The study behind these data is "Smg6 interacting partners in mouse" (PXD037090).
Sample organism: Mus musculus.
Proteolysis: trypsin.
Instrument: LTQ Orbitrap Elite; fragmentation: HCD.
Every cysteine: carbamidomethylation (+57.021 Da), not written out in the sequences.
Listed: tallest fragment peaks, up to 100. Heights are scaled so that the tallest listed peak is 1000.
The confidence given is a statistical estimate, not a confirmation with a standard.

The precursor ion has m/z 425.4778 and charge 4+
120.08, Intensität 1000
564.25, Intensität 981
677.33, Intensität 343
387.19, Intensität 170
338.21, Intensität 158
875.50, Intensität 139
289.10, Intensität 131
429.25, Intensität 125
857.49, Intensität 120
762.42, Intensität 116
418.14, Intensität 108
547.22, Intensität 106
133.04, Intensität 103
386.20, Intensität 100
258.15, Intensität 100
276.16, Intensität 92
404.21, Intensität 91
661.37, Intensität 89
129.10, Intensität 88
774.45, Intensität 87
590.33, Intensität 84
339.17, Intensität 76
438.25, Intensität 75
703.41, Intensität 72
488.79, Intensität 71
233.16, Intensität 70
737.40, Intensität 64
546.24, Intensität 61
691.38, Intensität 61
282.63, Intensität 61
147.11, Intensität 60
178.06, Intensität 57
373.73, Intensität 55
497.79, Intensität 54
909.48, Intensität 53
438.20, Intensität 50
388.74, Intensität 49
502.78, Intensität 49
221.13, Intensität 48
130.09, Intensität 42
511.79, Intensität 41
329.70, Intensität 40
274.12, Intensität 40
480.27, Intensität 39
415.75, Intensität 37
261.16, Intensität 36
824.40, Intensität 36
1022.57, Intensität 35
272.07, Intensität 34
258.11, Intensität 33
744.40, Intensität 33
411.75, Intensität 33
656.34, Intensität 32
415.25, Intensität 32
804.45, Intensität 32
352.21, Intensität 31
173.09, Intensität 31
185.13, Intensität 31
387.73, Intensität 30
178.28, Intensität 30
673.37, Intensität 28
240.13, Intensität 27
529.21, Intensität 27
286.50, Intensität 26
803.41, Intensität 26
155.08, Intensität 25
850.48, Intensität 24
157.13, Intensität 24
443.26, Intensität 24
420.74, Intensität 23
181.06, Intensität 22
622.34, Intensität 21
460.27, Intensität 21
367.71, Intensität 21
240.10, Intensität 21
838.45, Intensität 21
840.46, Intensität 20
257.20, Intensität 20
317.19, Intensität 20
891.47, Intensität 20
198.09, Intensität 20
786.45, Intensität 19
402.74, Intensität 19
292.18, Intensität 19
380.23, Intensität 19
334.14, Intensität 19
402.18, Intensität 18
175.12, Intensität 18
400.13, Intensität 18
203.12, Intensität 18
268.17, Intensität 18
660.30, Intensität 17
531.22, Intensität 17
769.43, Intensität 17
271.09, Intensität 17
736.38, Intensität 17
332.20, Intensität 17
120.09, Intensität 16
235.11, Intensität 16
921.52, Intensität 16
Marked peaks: 147.11 is y_1+; 276.16 is y_2+; 404.21 is y_3+; 564.25 is y_4+; 282.63 is y_4++; 677.33 is y_5+; 339.17 is y_5++; 824.40 is y_6+; 257.20 is b_2+; 129.10 is b_2++; 443.26 is b_4+; 590.33 is b_5+; 703.41 is b_6+; 352.21 is b_6++; 774.45 is b_7+; 387.73 is b_7++; 875.50 is b_8+; 438.25 is b_8++; 1022.57 is b_9+; 511.79 is b_9++; 130.09 is y_1-NH3+; 258.15 is y_2-H2O+; 386.20 is y_3-H2O+; 387.19 is y_3-NH3+; 546.24 is y_4-H2O+; 547.22 is y_4-NH3+; 660.30 is y_5-NH3+; 857.49 is b_8-H2O+; 429.25 is b_8-H2O++; 502.78 is b_9-H2O++; 155.08 is int. AT-H2O; 157.13 is int. IA-CO; 173.09 is int. AT; 185.13 is int. IA; 233.16 is int. FI-CO; 240.10 is int. QE-H2O; 258.11 is int. QE; 261.16 is int. FI; 274.12 is int. LC; 289.10 is int. CQ; 332.20 is int. FIA; 334.14 is int. ADF; 400.13 is int. CQE-H2O; 402.18 is int. LCQ; 418.14 is int. CQE; 531.22 is int. LCQE; 120.08 is imm F; 133.04 is imm C(cam)
Sequence: KKADFIATFLCQEK (high, 99%)
Mods: only the fixed ones | Elemental formula: C77H123N19O22S | Monoisotopic mass: 1697.8811 Da | Mass error: +0.6 ppm | Cleavages seen: 11 of 13 | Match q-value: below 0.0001 | Source protein: ATP-dependent RNA helicase DDX4 (Ddx4, Q61496) | Residues: 524-537 | Taxon: Mus musculus | Stretches of unproven order: A3-D4